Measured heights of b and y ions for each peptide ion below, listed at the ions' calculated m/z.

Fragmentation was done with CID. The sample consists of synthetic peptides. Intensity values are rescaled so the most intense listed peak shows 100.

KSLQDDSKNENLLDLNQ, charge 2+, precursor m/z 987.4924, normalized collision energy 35
329.2183 2 b_3
374.2034 6 y_3
457.2769 5 b_4
489.2303 6 y_4
508.7540 1 b_9++
572.3038 19 b_5
573.2753 6 b_10++
602.3144 6 y_5
630.2968 3 b_11++
644.3306 1 y_11++
687.3308 52 b_6
715.3985 4 y_6
743.3808 21 b_13++
759.3575 1 y_13++
774.3629 11 b_7
800.8943 89 b_14++
823.3868 2 y_14++
829.4414 6 y_7
857.4363 55 b_15++
879.9288 4 y_15++
902.4578 22 b_8
914.4578 100 b_16++
923.4449 15 y_16++
958.4840 2 y_8
1016.5007 5 b_9
1072.5270 5 y_9
1145.5433 23 b_10
1200.6219 5 y_10
1259.5862 17 b_11
1287.6539 34 y_11
1372.6703 29 b_12
1402.6809 16 y_12
1485.7544 38 b_13
1517.7078 7 y_13
1600.7812 22 b_14
1645.7664 1 y_14
1713.8654 9 b_15
1758.8505 1 y_15
1827.9083 1 b_16
1845.8824 2 y_16

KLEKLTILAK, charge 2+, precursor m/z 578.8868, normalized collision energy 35
218.1499 16 y_2
242.1863 8 b_2
306.7076 1 b_5++
331.2340 16 y_3
357.2314 1 b_6++
371.2289 16 b_3
393.7760 4 y_7++
444.3181 10 y_4
458.2973 4 y_8++
470.3155 3 b_8++
499.3239 19 b_4
505.8340 10 b_9++
514.8394 100 y_9++
545.3657 29 y_5
612.4079 13 b_5
658.4498 44 y_6
713.4556 9 b_6
786.5447 46 y_7
826.5397 17 b_7
915.5873 80 y_8
939.6237 41 b_8
1010.6608 46 b_9
1028.6714 70 y_9

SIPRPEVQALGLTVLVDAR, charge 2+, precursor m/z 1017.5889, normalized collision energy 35
361.1830 3 y_3
454.2773 6 b_4
460.2514 2 y_4
472.2822 1 y_9++
489.7720 2 b_9++
546.3140 1 b_10++
551.3300 2 b_5
573.3355 4 y_5
574.8248 2 b_11++
631.3668 3 b_12++
680.3726 13 b_6
731.4248 3 b_14++
742.4276 1 y_14++
773.4516 6 y_7
779.4410 4 b_7
787.9669 1 b_15++
790.9540 4 y_15++
869.0045 1 y_16++
886.5356 7 y_8
907.4996 6 b_8
943.5571 13 y_9
978.5367 29 b_9
1056.6411 7 y_10
1091.6207 6 b_10
1127.6783 10 y_11
1148.6422 1 b_11
1255.7368 7 y_12
1261.7263 3 b_12
1354.8053 16 y_13
1362.7739 2 b_13
1461.8424 6 b_14
1483.8479 3 y_14
1574.9265 5 b_15
1580.9006 27 y_15
1673.9949 6 b_16
1737.0017 1 y_16
1789.0219 100 b_17
1860.0590 6 b_18

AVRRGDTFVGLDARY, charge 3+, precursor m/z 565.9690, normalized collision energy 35
171.1128 1 b_2
182.0812 2 y_1
205.1133 1 y_3++
242.1611 1 b_4++
270.6719 1 b_5++
319.1689 1 y_5++
327.2139 1 b_3
328.1854 35 b_6++
338.1823 1 y_2
378.7092 2 b_7++
397.2138 1 y_7++
409.2194 56 y_3
452.2434 2 b_8++
470.7480 1 y_8++
483.3150 1 b_4
501.7776 5 b_9++
521.2719 1 y_9++
524.2463 4 y_4
530.2883 5 b_10++
540.3365 3 b_5
586.8304 3 b_11++
637.3304 2 y_5
644.3439 100 b_12++
655.3634 2 b_6
679.8624 2 b_13++
685.3466 1 y_12++
694.3519 9 y_6
757.9130 10 b_14++
763.3972 1 y_13++
793.4203 3 y_7
812.9313 1 y_14++
903.4796 1 b_8
940.4887 1 y_8
1041.5364 11 y_9
1059.5695 1 b_10
1156.5634 1 y_10
1213.5848 1 y_11

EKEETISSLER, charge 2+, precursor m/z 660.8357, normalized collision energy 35
258.1448 21 b_2
296.1585 3 y_5++
304.1616 5 y_2
309.1425 1 b_5++
352.7005 5 y_6++
387.1874 16 b_3
403.2243 6 y_7++
409.2005 3 b_7++
417.2456 24 y_3
504.2776 41 y_4
509.2586 3 b_9++
516.2300 12 b_4
532.2669 15 y_9++
591.3097 100 y_5
596.3144 46 y_10++
617.2777 38 b_5
704.3937 47 y_6
730.3618 10 b_6
805.4414 48 y_7
817.3938 7 b_7
904.4258 4 b_8
934.4840 57 y_8
1017.5099 4 b_9
1063.5266 85 y_9
1146.5525 13 b_10
1191.6216 13 y_10

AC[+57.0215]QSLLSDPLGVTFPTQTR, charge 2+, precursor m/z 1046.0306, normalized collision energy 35
360.1336 2 b_3
404.2252 1 y_3
447.1656 1 b_4
505.2729 1 y_4
560.2497 8 b_5
560.3115 8 y_10++
602.3256 100 y_5
666.3513 1 y_12++
673.3338 19 b_6
749.3940 46 y_6
760.3658 8 b_7
766.4094 1 y_14++
850.4418 85 y_7
866.4674 1 y_16++
875.3928 28 b_8
930.4967 6 y_17++
949.5101 11 y_8
972.4455 1 b_9
1006.5316 35 y_9
1010.5120 2 y_18++
1085.5295 16 b_10
1119.6157 2 y_10
1142.5510 9 b_11
1216.6685 93 y_11
1241.6195 51 b_12
1331.6954 32 y_12
1342.6671 20 b_13
1418.7274 49 y_13
1489.7356 43 b_14
1531.8115 25 y_14
1586.7883 1 b_15
1644.8955 3 y_15
1687.8359 1 b_16
1731.9276 3 y_16
1815.8945 2 b_17
1859.9862 1 y_17
1916.9423 2 b_18

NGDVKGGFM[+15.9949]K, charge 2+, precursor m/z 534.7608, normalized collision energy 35
172.0717 26 b_2
278.1334 2 y_5++
286.1454 2 b_6++
287.0986 65 b_3
294.1482 11 y_2
342.1809 13 y_6++
386.1670 34 b_4
388.1903 6 b_8++
391.7151 42 y_7++
441.2166 14 y_3
449.2286 43 y_8++
461.7080 14 b_9++
477.7393 68 y_9++
498.2381 32 y_4
514.2620 22 b_5
555.2595 100 y_5
571.2834 7 b_6
628.3049 10 b_7
683.3545 73 y_6
775.3734 14 b_8
782.4229 68 y_7
897.4499 9 y_8
922.4088 22 b_9
954.4713 5 y_9